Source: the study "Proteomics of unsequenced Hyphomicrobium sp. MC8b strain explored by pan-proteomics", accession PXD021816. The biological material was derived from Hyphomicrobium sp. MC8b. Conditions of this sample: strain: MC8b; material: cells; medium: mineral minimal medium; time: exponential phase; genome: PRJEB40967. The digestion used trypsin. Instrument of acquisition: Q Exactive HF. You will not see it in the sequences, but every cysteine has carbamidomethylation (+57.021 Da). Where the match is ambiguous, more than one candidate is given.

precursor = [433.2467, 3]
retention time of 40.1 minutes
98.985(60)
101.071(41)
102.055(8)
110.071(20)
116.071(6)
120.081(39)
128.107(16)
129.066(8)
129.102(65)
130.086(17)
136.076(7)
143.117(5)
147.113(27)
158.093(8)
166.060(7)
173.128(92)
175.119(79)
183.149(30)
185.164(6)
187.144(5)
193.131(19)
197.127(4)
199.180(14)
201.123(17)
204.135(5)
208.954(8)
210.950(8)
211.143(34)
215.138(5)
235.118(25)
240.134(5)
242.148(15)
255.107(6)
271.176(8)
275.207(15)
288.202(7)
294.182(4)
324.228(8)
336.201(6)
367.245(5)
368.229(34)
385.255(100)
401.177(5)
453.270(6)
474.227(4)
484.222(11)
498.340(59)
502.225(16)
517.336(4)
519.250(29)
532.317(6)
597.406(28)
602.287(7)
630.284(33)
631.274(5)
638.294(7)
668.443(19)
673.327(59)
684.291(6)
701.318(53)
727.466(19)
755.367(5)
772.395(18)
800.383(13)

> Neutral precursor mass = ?
Multiplying (m/z − 1.00728) by 3 gives a neutral mass of 1296.718 Da.

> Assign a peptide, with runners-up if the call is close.
DRETQAVLPLR, probability 99%

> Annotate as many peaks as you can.
y1 175.119, y2 288.202, y3 385.255, y3++ 193.131, y4 498.340, y5 597.406, y6 668.443, b3 401.177, b4 502.225, b5 630.284, b6 701.318, b7 800.383, y1-NH3 158.093, y2-NH3 271.176, y3-H2O 367.245, y3-NH3 368.229, b2-NH3 255.107, b6-NH3 684.291, a4 474.227, a5 602.287, a6 673.327, a7 772.395, int LPL 324.228, Q immonium 101.071, E immonium 102.055